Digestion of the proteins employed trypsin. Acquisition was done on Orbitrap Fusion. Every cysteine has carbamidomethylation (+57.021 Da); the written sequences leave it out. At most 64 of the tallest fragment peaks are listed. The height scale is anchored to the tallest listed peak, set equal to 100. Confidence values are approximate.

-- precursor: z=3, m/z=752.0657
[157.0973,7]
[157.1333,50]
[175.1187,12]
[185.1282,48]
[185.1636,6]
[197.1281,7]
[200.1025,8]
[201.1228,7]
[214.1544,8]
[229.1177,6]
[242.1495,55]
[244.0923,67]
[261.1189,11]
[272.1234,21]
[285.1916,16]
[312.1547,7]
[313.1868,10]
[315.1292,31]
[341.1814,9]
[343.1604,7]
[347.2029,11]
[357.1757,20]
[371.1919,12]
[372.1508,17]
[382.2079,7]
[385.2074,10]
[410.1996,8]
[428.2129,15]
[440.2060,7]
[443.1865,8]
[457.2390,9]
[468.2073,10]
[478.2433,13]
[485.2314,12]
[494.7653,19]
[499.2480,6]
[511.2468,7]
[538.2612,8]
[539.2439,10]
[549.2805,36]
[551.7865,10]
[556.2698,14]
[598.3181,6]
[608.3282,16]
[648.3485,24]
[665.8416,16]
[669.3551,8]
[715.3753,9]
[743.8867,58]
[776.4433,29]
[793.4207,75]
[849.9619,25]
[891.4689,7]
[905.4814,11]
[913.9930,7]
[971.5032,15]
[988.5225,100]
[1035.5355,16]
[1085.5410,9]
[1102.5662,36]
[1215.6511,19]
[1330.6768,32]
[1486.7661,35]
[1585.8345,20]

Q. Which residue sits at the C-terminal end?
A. Arginine, i.e. R.

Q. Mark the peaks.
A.
- y1, 175.12
- y3, 347.20
- y4, 478.24
- y5, 549.28
- y6, 648.35
- y7, 776.44
- y8, 891.47
- y9, 988.52
- y9++, 494.77
- y10, 1102.57
- y10++, 551.79
- y11, 1215.65
- y11++, 608.33
- y12, 1330.68
- y12++, 665.84
- y13++, 715.38
- y14, 1486.77
- y14++, 743.89
- y15, 1585.83
- y15++, 793.42
- y16++, 849.96
- y17++, 913.99
- y18++, 971.50
- y20++, 1035.54
- b2, 185.13
- b3, 242.15
- b4, 313.19
- b5, 428.21
- b6, 556.27
- b7, 669.36
- y10-NH3, 1085.54
- y17-NH3++, 905.48
- b5-H2O, 410.20
- b6-H2O, 538.26
- b6-NH3, 539.24
- a2, 157.13
- a3, 214.15
- a4, 285.19
- int VG, 157.10
- int AGA, 200.10
- int DL-CO, 201.12
- int DL, 229.12
- int DQ, 244.09
- int GVD, 272.12
- int ADQ, 315.13
- int PDK, 341.18
- int DLN, 343.16
- int DQI, 357.18
- int VGVD, 371.19
- int GADQ, 372.15
- int GVDL, 385.21

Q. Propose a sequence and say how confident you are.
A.
#1 LAGADQIVGVDLNPDKVAMATR: high

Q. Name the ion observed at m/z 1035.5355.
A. The m/z 1035.5355 peak is y20++, meaning the last 20 residues (GADQIVGVDLNPDKVAMATR), charge 2+.

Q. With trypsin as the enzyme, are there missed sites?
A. Total missed: 1 (after K16).

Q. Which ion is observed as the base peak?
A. The peak at m/z 988.5225 comes from y9, that is, the last 9 residues (PDKVAMATR), charge 1+.